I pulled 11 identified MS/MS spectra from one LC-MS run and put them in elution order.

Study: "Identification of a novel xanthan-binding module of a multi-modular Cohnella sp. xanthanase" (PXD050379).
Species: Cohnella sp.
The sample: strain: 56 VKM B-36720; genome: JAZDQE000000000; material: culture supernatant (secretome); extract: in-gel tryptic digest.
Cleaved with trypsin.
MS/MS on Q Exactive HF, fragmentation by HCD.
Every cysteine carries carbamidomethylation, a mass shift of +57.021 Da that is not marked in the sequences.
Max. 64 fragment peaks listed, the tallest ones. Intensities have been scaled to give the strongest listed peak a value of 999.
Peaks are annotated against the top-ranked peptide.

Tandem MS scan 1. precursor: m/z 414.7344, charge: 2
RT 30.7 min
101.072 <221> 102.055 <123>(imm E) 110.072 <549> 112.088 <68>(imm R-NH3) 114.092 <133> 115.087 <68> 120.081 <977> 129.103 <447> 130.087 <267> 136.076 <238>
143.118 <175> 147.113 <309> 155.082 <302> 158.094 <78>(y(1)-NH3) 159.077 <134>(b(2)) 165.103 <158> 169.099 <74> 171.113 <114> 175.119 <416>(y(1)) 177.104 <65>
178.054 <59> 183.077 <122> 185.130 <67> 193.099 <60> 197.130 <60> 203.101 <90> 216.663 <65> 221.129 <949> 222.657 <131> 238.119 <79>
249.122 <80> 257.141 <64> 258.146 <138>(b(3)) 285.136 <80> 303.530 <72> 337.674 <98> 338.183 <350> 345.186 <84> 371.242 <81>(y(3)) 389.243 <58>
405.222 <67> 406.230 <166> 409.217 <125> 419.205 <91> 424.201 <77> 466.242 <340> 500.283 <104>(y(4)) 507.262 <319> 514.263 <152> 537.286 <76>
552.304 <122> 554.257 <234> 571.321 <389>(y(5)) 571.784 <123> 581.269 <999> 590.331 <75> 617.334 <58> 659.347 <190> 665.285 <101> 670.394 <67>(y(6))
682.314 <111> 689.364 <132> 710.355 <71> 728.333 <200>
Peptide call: TGVAEVPR
Est. probability: 0.90

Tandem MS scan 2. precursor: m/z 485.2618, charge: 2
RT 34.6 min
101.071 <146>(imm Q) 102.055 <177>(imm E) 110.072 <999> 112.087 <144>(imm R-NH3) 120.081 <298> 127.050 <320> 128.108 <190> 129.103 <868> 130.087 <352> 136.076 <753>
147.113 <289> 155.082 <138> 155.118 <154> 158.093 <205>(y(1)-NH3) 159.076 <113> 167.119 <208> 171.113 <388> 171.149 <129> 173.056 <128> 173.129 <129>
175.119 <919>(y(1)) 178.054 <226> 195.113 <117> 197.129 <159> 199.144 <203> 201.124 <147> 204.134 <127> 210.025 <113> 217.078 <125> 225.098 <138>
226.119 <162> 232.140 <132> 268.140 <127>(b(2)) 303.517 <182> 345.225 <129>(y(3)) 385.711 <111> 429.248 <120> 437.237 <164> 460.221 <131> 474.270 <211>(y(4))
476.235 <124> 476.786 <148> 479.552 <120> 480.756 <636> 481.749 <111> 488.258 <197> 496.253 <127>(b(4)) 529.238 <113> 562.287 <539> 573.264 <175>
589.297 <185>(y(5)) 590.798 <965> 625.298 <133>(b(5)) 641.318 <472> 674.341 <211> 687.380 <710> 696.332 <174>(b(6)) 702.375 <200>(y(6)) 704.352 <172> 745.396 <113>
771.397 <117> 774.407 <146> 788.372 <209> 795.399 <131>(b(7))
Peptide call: [-17.0265]-QRLDEAVR
Est. probability: 0.99

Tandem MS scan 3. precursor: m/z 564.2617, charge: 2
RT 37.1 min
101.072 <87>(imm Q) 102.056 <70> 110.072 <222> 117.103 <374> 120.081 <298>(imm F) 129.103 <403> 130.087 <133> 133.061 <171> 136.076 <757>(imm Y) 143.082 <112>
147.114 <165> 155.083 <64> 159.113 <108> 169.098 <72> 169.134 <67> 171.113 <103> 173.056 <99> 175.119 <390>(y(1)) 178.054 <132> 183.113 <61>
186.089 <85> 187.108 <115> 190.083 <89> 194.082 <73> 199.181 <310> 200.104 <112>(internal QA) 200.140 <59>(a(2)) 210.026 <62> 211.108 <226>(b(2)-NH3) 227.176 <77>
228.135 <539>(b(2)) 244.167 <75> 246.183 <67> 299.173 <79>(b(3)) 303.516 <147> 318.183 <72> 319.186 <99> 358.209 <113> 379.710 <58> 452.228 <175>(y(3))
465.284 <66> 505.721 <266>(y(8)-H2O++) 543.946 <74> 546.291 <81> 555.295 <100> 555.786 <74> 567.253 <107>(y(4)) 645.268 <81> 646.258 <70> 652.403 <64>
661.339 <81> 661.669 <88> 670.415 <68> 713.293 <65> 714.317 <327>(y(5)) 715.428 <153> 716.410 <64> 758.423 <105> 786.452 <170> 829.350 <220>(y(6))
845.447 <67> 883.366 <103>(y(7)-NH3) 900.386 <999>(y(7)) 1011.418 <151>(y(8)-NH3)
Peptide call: VQADFDNYR
Est. probability: 0.99

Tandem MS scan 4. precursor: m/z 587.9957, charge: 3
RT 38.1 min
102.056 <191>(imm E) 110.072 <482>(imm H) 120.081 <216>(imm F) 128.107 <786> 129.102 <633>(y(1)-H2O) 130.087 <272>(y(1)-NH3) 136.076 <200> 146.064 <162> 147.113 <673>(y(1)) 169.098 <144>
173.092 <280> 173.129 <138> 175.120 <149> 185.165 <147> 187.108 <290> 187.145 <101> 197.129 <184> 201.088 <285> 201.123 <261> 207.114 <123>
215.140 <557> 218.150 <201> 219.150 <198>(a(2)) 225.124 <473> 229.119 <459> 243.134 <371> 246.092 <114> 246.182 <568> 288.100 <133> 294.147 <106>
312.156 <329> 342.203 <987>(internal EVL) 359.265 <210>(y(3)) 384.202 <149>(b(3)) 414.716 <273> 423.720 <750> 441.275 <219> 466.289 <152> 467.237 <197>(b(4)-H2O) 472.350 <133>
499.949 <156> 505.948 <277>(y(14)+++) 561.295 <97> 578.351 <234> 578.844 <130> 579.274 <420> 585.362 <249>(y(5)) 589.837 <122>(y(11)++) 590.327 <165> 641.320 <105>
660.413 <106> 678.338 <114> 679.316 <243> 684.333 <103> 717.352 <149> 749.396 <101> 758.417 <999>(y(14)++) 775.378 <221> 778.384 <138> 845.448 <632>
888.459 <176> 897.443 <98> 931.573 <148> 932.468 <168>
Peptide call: FVHTVAAQSVHPEVLK
Est. probability: 0.90

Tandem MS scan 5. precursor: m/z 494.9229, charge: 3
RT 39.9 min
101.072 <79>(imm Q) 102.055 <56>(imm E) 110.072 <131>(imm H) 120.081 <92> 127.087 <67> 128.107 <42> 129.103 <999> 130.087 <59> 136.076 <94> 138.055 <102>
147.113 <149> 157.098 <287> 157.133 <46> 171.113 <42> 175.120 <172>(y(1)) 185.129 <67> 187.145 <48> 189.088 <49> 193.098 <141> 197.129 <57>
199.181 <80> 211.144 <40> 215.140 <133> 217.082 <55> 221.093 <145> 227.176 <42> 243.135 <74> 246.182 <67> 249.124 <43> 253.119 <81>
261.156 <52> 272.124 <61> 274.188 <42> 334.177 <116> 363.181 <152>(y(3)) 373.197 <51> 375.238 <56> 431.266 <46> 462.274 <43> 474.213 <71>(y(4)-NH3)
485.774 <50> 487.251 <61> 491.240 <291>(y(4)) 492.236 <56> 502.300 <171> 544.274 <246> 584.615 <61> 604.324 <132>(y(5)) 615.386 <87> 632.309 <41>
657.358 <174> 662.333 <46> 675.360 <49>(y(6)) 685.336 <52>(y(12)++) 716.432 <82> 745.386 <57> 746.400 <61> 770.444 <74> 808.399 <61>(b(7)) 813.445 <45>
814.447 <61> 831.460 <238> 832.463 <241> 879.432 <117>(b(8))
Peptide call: INSHLNEAIQGMR
Est. probability: 0.99

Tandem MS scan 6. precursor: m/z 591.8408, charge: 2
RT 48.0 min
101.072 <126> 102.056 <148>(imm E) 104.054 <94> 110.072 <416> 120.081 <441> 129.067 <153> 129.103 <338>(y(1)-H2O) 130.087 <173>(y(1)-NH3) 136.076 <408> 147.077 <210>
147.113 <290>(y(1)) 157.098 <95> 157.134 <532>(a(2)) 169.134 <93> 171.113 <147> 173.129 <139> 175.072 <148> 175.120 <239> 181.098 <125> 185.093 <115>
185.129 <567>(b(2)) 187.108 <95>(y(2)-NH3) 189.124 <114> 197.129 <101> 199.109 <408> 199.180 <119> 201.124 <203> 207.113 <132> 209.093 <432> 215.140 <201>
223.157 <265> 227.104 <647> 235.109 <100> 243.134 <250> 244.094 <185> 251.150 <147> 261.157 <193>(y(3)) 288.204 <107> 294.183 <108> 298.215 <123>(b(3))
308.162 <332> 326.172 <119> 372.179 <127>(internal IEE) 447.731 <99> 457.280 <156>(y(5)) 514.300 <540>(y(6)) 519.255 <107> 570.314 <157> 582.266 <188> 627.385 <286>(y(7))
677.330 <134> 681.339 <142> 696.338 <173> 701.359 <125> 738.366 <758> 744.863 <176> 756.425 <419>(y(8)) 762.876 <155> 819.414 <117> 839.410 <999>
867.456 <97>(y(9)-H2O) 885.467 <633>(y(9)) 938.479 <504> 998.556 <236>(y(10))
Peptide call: ALIEEIGPVGGK
Est. probability: 0.99

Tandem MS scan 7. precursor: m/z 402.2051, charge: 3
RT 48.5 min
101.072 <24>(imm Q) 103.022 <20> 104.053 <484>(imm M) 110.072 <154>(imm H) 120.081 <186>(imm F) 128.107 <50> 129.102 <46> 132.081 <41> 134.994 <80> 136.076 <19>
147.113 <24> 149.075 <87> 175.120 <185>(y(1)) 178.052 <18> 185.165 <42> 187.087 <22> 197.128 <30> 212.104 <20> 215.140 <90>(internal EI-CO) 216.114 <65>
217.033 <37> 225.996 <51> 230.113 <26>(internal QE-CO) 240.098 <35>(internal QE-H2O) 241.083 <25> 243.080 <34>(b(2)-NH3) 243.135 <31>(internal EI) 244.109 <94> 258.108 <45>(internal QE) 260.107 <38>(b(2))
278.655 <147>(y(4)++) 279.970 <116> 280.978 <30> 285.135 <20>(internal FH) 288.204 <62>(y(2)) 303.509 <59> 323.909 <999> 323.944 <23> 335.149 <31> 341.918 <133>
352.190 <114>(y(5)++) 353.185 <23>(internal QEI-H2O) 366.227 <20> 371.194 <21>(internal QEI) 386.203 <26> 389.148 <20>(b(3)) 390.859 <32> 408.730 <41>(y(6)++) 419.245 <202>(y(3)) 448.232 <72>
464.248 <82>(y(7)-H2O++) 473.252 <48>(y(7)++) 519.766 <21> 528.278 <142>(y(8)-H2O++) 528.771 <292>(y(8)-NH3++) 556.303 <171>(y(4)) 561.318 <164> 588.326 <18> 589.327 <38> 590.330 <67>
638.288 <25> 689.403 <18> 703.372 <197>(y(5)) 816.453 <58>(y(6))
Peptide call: MQEIFHMIR
Est. probability: 0.99

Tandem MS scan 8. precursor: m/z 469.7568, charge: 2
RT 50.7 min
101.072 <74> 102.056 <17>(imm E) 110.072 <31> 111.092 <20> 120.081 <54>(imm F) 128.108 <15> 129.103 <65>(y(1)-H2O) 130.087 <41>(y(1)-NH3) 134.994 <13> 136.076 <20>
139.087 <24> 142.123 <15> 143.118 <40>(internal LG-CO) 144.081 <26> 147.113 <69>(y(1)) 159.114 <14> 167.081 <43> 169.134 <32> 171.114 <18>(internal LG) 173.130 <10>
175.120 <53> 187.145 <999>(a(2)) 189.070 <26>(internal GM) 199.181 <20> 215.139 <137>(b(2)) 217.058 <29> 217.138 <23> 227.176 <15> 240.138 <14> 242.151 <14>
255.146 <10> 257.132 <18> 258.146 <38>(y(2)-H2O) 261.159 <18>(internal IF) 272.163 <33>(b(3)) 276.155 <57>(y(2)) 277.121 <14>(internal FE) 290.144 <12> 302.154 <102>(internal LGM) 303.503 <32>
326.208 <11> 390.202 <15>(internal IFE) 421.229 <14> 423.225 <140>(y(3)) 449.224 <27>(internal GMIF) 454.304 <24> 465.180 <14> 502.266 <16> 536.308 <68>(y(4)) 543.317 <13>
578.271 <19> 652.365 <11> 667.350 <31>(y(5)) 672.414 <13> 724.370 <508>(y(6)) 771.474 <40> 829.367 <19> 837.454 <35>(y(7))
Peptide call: TLGMIFEK
Est. probability: 0.99

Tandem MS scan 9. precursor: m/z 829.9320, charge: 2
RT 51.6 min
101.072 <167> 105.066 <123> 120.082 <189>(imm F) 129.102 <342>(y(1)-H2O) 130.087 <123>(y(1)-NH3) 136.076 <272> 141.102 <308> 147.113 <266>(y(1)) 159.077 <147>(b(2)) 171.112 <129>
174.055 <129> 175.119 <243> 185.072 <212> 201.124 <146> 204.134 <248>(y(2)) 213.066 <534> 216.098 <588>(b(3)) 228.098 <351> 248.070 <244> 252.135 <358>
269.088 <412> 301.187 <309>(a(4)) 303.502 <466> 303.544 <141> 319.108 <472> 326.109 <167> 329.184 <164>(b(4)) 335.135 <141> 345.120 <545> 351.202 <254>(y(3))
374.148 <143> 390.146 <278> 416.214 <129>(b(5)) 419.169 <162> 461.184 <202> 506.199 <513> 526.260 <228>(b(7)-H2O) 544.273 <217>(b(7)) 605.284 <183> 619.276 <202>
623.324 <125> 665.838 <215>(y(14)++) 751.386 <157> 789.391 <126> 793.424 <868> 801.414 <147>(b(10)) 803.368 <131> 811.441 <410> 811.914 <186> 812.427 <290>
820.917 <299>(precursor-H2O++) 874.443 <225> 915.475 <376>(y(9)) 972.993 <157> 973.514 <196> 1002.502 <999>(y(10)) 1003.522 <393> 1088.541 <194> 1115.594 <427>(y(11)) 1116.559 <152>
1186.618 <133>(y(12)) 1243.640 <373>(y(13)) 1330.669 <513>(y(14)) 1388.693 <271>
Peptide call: SAGLSGAISGGAEHLFGK
Est. probability: 0.99

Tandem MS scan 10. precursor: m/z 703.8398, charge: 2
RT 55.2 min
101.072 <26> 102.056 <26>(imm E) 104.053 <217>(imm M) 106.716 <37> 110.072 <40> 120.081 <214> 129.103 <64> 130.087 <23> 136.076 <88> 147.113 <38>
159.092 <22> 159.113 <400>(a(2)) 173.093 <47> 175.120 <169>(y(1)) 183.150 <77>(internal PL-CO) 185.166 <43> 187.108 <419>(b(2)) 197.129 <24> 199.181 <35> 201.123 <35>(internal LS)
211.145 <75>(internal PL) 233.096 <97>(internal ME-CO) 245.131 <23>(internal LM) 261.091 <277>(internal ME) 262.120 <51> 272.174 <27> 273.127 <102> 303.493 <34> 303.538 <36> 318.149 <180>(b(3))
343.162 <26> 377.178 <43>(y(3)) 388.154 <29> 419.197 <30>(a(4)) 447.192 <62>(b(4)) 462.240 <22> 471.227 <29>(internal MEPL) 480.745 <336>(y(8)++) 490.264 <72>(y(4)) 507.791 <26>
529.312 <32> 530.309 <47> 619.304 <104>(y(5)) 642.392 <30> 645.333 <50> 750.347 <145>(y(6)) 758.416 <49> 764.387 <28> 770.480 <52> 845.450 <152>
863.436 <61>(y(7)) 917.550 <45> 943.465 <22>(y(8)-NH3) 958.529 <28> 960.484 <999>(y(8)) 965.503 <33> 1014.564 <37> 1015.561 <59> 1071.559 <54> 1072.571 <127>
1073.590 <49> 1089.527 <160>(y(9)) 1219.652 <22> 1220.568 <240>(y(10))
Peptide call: SVMEPLMELSDR
Est. probability: 0.99

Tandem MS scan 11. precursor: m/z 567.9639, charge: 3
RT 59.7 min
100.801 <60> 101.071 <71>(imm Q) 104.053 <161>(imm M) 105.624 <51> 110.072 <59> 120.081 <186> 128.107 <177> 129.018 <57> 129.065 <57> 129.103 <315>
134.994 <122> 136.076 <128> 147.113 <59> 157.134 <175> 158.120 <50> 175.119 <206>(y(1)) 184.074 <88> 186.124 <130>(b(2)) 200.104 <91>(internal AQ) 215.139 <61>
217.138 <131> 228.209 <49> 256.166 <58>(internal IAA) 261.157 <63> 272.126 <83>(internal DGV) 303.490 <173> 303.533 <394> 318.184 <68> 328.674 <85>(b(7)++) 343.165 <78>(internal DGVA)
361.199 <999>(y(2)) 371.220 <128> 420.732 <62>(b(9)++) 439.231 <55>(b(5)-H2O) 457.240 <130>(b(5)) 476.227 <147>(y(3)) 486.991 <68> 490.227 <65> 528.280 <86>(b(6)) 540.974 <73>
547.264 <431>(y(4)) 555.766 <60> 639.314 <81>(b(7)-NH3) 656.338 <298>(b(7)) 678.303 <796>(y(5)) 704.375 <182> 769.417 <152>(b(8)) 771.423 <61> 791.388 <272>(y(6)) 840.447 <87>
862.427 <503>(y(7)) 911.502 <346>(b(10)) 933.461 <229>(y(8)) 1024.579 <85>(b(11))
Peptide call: GKDGVAQIAAIMADWR
Est. probability: 0.99